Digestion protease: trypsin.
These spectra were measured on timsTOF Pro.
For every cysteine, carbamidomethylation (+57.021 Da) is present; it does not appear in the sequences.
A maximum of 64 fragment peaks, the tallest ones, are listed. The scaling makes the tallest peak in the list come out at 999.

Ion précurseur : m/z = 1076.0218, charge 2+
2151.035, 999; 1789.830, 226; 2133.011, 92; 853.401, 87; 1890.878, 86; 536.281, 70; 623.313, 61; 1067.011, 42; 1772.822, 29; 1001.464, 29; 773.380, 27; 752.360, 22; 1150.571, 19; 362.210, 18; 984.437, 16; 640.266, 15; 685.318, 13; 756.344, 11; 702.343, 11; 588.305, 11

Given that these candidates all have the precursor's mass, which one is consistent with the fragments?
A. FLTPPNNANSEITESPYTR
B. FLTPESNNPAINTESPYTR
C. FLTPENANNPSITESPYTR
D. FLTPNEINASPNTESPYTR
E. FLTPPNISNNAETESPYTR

Answer: C
The counts of b and y ions that match are 7 for A, 8 for B, 12 for C, 8 for D and 7 for E.

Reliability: confident
Ions assigned: 536.28 -> y4 | 623.31 -> y5 | 752.36 -> y6 | 853.40 -> y7 | 1150.57 -> y10 | 1789.83 -> y16 | 1890.88 -> y17 | 362.21 -> b3 | 588.31 -> b5 | 702.34 -> b6 | 773.38 -> b7 | 1001.46 -> b9 | 685.32 -> b6-17 | 984.44 -> b9-17 | 1067.01 -> precursor-18^2 | 2151.04 -> precursor | 640.27 -> int PENANN